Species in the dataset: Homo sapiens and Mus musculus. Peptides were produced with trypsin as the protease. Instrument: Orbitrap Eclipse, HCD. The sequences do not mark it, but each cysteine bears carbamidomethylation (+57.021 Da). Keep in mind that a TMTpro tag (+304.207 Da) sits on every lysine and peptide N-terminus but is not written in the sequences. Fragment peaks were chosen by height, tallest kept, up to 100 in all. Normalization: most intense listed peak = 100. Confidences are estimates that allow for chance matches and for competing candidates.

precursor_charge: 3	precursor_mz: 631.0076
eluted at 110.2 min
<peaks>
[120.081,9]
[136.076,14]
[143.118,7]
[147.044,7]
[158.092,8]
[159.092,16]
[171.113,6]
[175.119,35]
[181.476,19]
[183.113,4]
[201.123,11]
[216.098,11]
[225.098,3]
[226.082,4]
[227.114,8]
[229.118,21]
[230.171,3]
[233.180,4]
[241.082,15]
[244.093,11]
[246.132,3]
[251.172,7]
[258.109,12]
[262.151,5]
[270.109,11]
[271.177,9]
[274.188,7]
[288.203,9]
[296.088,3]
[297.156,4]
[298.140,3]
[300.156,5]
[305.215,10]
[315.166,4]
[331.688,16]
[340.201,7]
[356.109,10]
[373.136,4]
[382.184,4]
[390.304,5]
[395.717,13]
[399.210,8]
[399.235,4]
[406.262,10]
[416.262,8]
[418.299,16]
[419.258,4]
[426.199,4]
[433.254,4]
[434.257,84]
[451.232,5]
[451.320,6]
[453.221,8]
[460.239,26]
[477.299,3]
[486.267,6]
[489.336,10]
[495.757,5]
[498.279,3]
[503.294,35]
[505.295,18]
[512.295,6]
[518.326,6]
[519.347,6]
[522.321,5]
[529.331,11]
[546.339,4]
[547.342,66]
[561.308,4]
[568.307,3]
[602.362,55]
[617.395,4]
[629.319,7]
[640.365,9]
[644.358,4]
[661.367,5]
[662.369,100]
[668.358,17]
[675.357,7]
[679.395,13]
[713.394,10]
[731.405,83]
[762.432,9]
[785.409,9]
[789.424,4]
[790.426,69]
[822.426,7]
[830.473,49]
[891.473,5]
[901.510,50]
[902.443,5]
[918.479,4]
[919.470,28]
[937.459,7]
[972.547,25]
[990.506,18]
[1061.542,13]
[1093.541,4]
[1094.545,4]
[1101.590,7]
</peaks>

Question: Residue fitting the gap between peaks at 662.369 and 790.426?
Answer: Spacing 128.057 -> glutamine (Q), residue mass 128.059.

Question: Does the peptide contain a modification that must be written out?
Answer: No, there is none to report.

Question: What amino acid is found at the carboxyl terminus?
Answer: R, that is, arginine.

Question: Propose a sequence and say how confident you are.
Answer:
  EIDQEAAVEVSQLR - 99%

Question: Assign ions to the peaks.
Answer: 143.118 = internal-AV-CO; 158.092 = y1-NH3; 171.113 = internal-AV; 175.119 = y1; 201.123 = internal-ID-CO; 216.098 = internal-SQ; 229.118 = internal-ID; 244.093 = internal-DQ; 258.109 = internal-QE; 271.177 = y2-NH3; 288.203 = y2; 297.156 = internal-VSQ-H2O; 300.156 = internal-AVE; 305.215 = intact tag; 315.166 = internal-VSQ; 373.136 = internal-DQE; 399.235 = y3-NH3; 406.262 = a1; 416.262 = y3; 434.257 = b1; 486.267 = y4-NH3; 503.294 = y4; 519.347 = a2; 529.331 = b2-H2O; 547.342 = b2; 602.362 = y5; 644.358 = b3-H2O; 662.369 = b3; 713.394 = y6-H2O; 731.405 = y6; 762.432 = a4; 790.426 = b4; 830.473 = y7; 891.473 = a5; 901.510 = y8; 902.443 = b5-NH3; 919.470 = b5; 972.547 = y9; 990.506 = b6; 1061.542 = b7; 1101.590 = y10

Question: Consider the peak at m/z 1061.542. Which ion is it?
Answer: The ion b7 accounts for m/z 1061.542: the first 7 residues (EIDQEAA), charge 1+.

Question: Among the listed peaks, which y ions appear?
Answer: y1, y2, y3, y4, y5, y6, y7, y8, y9 and y10.

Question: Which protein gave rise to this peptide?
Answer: Cytochrome b-c1 complex subunit Rieske, mitochondrial (Uqcrfs1, Q9CR68, Mus musculus), residues 183 to 196.